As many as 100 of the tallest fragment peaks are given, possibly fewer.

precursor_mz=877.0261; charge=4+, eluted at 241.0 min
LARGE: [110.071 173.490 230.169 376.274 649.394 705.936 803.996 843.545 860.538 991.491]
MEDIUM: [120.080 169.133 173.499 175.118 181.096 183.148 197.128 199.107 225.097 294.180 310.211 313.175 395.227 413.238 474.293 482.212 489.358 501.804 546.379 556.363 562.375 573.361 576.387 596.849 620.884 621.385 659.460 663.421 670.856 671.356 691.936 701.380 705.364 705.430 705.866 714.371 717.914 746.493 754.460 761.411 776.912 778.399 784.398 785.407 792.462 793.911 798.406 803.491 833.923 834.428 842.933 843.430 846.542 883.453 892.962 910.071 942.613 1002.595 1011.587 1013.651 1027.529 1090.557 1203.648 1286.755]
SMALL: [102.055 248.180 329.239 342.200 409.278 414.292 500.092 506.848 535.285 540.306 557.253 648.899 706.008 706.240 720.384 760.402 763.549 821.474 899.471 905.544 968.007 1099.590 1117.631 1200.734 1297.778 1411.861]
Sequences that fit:
  (+229.16)-IAK(+229.16)PTAAEGLPVLVPTLTASNPLESSLK(+229.16), 99%
Modifications: a TMT 6/10/11-plex tag on the N-terminus, a TMT 6/10/11-plex tag on K3 and a TMT 6/10/11-plex tag on K28 | Molecular formula: C151[13C]12H277N34[15N]3O46 | Calculated monoisotopic mass: 3504.0787 Da | Error: -1.0 ppm | Cleavages seen: 16 of 27 | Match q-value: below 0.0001 | Neutral mass: 3504.075 Da | Residues whose order the peaks leave open: I1-A2, K3-A7, P15-N21
Matched peaks: 376.274 = y1, 489.358 = y2, 576.387 = y3, 663.421 = y4, 792.462 = y5, 905.544 = y6, 1002.595 = y7, 501.804 = y7 2+, 414.292 = b2, 556.363 = b7 2+, 620.884 = b8 2+, 1297.778 = b9, 649.394 = b9 2+, 705.936 = b10 2+, 754.460 = b11 2+, 803.996 = b12 2+, 860.538 = b13 2+, 910.071 = b14 2+, 310.211 = internal-LPV, 409.278 = internal-PVLV, 413.238 = internal-PTLT, 102.055 = imm(E), 230.169 = tag ion, 621.385 = b8 2+ isotope
Probably co-isolated: (+229.16)-MLVSSEDVLHSWAVPSLGLK(+229.16)/3 at m/z 876.16, with 474.293 = b2, 546.379 = y3, 573.361 = b3, 659.460 = y4, 746.493 = y5, 843.545 = y6, 942.613 = y7, 991.491 = b7, 1013.651 = y8, 1090.557 = b8, 1203.648 = b9, 1286.755 = y10

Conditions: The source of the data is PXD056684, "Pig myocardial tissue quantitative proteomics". Source organism: Sus scrofa domesticus. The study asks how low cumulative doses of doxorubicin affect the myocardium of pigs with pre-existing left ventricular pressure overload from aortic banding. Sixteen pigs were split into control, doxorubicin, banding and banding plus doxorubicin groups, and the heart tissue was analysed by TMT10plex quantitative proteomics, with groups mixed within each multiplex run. Experimental condition: strain: Large White; material: myocardial tissue. Proteolysis: trypsin. Instrument: Orbitrap Fusion (fragmentation by HCD).